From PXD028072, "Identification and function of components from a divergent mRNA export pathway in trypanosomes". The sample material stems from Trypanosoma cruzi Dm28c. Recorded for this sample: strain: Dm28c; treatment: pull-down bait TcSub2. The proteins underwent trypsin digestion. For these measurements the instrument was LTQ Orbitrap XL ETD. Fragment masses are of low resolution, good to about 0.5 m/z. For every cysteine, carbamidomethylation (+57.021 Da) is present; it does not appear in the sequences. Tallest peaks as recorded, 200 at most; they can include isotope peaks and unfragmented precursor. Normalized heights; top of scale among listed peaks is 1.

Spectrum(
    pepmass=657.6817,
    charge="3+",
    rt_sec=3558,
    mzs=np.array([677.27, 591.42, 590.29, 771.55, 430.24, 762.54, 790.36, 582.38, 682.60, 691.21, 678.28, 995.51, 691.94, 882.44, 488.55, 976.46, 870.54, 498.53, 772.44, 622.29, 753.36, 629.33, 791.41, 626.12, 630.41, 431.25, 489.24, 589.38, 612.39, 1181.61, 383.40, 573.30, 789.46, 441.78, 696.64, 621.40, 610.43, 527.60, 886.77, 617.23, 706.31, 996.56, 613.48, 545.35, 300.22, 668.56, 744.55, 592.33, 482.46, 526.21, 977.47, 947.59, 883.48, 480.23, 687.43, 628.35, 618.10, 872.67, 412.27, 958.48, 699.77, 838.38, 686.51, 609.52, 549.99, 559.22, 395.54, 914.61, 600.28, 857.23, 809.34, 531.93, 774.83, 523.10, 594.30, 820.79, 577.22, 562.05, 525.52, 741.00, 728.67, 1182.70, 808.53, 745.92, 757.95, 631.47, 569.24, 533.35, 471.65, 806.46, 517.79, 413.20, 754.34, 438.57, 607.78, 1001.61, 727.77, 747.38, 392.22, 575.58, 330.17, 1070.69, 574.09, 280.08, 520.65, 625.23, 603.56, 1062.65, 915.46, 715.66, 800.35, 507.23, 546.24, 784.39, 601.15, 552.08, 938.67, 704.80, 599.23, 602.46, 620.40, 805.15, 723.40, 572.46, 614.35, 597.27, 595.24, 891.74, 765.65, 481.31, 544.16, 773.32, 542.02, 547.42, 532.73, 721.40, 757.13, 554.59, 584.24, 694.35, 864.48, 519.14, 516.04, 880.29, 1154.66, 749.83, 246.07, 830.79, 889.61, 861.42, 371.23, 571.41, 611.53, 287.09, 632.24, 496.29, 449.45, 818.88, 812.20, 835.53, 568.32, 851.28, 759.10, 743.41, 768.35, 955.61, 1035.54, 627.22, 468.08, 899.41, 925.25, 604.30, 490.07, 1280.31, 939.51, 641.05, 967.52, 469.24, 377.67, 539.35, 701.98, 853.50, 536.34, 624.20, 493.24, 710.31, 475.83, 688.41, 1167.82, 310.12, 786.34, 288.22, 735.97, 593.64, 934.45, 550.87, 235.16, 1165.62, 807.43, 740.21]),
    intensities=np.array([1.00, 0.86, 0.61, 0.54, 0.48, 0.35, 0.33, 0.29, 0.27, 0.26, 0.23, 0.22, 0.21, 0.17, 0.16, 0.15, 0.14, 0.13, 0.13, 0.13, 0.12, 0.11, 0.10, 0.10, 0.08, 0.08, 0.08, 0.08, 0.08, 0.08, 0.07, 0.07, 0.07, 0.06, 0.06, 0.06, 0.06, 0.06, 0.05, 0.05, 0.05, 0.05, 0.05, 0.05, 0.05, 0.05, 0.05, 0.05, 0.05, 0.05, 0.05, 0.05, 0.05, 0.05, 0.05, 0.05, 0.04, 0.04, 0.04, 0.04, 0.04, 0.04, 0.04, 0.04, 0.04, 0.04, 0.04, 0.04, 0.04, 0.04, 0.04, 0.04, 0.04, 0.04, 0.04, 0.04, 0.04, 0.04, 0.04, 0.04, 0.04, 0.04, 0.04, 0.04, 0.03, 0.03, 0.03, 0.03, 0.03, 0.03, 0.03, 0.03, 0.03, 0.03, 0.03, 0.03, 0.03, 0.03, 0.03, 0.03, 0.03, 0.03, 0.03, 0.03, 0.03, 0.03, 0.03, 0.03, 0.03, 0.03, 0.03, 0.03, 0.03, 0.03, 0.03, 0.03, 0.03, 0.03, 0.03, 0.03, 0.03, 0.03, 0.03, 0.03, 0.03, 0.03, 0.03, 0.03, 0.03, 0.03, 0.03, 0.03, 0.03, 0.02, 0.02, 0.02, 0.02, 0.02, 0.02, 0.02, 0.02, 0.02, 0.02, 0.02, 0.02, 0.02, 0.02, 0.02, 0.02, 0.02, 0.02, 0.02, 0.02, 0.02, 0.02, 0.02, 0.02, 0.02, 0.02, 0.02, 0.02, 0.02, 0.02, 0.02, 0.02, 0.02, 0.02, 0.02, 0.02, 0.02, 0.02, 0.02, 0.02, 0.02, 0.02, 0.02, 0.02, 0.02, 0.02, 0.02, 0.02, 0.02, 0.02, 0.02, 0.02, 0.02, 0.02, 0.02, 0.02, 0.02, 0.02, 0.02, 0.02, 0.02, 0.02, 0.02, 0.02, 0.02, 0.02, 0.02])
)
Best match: RVTMPTPVLWLSCPTGR (99%)
Theoretical neutral mass: 1970.0230 Da
Mass error: +0.1 ppm
Matched intensity: 51%
Bonds covered: 7 of 16
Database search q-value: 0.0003
Organism: Trypanosoma cruzi
Peak identities:
* 430.24 = y4
* 431.25 = y4 13C
* 488.55 = y8(2+)
* 498.53 = b9(2+)
* 582.38 = b10-H2O(2+)
* 590.29 = y5
* 591.42 = b10(2+)
* 677.27 = y6
* 678.28 = y6 13C
* 682.60 = b12-H2O(2+)
* 691.21 = b12(2+)
* 762.54 = b13-H2O(2+)
* 771.55 = b13(2+)
* 790.36 = y7
* 791.41 = y7 13C
* 870.54 = b15(2+)
* 882.44 = b8
* 883.48 = b8 13C
* 976.46 = y8
* 977.47 = y8 13C
* 995.51 = b9
* 996.56 = b9 13C
* 1181.61 = b10
* 1182.70 = b10 13C